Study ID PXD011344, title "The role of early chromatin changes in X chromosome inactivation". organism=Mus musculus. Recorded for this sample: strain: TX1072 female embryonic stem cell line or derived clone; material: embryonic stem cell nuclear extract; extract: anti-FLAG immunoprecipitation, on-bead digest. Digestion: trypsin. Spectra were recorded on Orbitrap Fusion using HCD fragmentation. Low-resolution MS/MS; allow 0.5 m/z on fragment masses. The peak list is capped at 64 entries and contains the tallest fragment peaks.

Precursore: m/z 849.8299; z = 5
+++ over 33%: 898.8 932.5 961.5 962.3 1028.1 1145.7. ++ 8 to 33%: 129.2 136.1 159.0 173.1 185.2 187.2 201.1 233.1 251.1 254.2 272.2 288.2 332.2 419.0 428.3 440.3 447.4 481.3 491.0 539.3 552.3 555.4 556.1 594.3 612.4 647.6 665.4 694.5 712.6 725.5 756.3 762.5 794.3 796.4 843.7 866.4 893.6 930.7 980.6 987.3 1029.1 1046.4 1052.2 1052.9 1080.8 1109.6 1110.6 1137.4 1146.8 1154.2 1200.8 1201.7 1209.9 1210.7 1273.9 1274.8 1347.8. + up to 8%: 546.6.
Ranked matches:
1. YSVW(+15.99)IGGSILASLSTFQQMWISKQ(+0.98)EYDESGPSIVHRK: 0.70
2. YSVWIGGSILASLSTFQQM(+15.99)WISKQEYDESGPSIVHRK picked at isotope +1: 0.20
Precursor neutral mass: 4244.113 Da
Ion assignments under the best match: b9-H2O+ or y24+++ 961.5 | y23+++ 932.5 | y22+++ 898.8 | y26+++ 1028.1 | b11-H2O+ or y19++ 1145.7 | y18++ 1080.8 | y27+++ 1052.2 | imm Y 136.1 | y9+ 980.6 | y8+ 893.6 | b3-H2O+ 332.2 | imm W 159.0 | y1-H2O+ 129.2 | b8+ 866.4 | b2-H2O+ 233.1 | y9++ 491.0 | y3+ 440.3 | y4+ 539.3 | y22++ 1347.8 | y12++ or a6+ 694.5 | y10++ 555.4 | y10+ 1109.6 | b2+ 251.1 | y7++ 419.0 | b5+ 665.4 | b4+ 552.3 | y8++ 447.4